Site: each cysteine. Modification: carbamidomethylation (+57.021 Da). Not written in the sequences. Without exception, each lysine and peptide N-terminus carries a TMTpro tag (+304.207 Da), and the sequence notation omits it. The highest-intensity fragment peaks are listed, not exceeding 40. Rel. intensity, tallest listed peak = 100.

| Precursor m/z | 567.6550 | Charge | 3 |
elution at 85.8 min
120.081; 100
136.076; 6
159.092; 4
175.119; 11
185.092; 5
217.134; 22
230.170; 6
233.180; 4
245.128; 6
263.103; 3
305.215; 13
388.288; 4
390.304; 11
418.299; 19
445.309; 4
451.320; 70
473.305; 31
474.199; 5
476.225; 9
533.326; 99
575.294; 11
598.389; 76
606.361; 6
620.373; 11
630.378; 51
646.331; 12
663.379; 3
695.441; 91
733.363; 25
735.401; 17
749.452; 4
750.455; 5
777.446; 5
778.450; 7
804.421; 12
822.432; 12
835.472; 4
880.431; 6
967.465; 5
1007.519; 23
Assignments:
y1: 451.320
y2: 598.389
y3: 695.441
b1: 418.299
b2: 533.326
b3: 630.378
b4: 777.446
a1: 390.304
a4: 749.452
internal-PF-CO: 217.134
internal-PF: 245.128
internal-PFGGD: 474.199
F immonium: 120.081
tag ion: 305.215
Ranked matches:
  IDPFGGDPFK - 99%
PTMs: only the fixed ones | Elemental formula: C68[13C]14H123N13[15N]4O21 | Cleavages seen: 7 of 9 | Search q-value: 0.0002 | Species: Rattus norvegicus | Measured neutral mass: 1699.943 Da | Residues the ladder does not order: G5-D7

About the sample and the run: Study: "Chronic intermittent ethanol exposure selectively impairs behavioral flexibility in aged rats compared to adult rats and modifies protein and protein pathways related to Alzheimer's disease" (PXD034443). The sample originates from Rattus norvegicus. The enzyme used for digestion was trypsin. The data come from Q Exactive HF.